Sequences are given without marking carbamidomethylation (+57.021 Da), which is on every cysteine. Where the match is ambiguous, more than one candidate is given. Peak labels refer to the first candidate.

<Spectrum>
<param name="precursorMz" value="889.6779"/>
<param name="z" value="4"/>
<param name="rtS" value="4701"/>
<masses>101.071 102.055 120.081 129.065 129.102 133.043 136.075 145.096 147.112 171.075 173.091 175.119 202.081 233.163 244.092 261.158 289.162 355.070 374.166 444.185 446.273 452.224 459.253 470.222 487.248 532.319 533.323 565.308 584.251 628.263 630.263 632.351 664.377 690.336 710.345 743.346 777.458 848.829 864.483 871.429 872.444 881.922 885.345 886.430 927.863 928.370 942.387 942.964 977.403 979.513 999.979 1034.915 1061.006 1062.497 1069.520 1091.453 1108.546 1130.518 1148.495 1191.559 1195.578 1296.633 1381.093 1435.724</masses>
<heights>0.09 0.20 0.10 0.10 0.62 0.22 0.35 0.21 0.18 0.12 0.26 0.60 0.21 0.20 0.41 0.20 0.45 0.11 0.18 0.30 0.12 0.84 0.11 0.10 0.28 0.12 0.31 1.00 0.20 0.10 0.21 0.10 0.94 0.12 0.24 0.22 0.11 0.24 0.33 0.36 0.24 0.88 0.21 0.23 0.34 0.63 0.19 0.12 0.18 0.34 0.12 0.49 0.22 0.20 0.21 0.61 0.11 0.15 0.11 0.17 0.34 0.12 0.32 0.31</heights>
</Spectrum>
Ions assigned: 102.06: imm. E | 120.08: imm. F | 133.04: imm. C(cam) | 136.08: imm. Y | 175.12: y1 | 244.09: b2 | 289.16: y2 | 452.22: y3 | 565.31: y4 | 664.38: y5 | 690.34: y12-18^2 | 777.46: y6 | 864.48: y7 | 942.96: b17^2 | 979.51: y8 | 999.98: b18^2 | 1108.55: y9 | 1130.52: b20^2 | 1195.58: y10 | 1296.63: y11 | 1381.09: b25-18^2
Best hit: NETSAPFKERPTPSLN(deam)NNCTTSEDSLVLYNR (40%) / NETSAPFKERPTPSLNN(deam)NCTTSEDSLVLYNR (30%) / NETSAPFKERPTPSLNNNCTTSEDSLVLYNR picked at isotope +1 (10%) / NETSAPFKERPTPSLNNN(deam)CTTSEDSLVLYNR (10%)
Protein match: Bifunctional glutamate/proline--tRNA ligase (EPRS1, P07814)
Residues: 726-756
Organism: Homo sapiens
Measured neutral mass: 3554.682 Da

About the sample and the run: Taxon: Homo sapiens. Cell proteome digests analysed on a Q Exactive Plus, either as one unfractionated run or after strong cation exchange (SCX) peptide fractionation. Conditions of this sample: method: strong cation exchange fractionation; extract: strong cation exchange peptide fraction; fraction: SCX fraction 5. The peptides come from proteins digested with trypsin. For these spectra the fragmentation method was HCD.